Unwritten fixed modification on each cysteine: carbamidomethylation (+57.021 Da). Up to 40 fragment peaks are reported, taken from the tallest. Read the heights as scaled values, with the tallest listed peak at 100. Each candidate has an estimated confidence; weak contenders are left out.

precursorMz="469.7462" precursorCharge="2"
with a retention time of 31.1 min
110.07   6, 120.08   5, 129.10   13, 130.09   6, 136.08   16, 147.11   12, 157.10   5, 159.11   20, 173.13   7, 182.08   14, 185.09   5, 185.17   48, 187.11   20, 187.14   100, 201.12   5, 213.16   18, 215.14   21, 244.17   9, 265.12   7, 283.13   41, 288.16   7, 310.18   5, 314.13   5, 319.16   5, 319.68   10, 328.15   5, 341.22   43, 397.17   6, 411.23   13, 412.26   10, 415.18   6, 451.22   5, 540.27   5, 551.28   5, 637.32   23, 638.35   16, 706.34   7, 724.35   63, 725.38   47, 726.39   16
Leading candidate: TLSPETYK - 0.99
Modified residues: none; Elemental formula: C42H67N9O15; Theoretical neutral mass: 937.4757 Da; Mass error: +2.3 ppm; Cleavages seen: 6 of 7; Protein's organism: Danio rerio; Measured neutral mass: 937.478 Da; Specificity: one end was not made by the enzyme
Ion assignments: 147.11 [y(1) +K], 310.18 [y(2) +Y], 411.23 [y(3) +T], 540.27 [y(4) +E], 637.32 [y(5) +P], 319.16 [y(5)^2], 724.35 [y(6) +S], 215.14 [b(2) +TL], 129.10 [y(1)-H2O], 130.09 [y(1)-NH3], 706.34 [y(6)-H2O], 187.14 [a(2)], 157.10 [internal SP-CO], 173.13 [internal LS-CO], 185.09 [internal SP], 201.12 [internal LS], 265.12 [internal TY], 314.13 [internal SPE], 328.15 [internal PET], 415.18 [internal SPET], 136.08 [imm Y]

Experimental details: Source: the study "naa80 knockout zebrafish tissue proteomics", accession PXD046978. The sample under study is from Danio rerio. Sample details: material: gut; genotype: wild type. The sample was digested using trypsin. Instrument: Orbitrap Exploris 480 (fragmentation by HCD).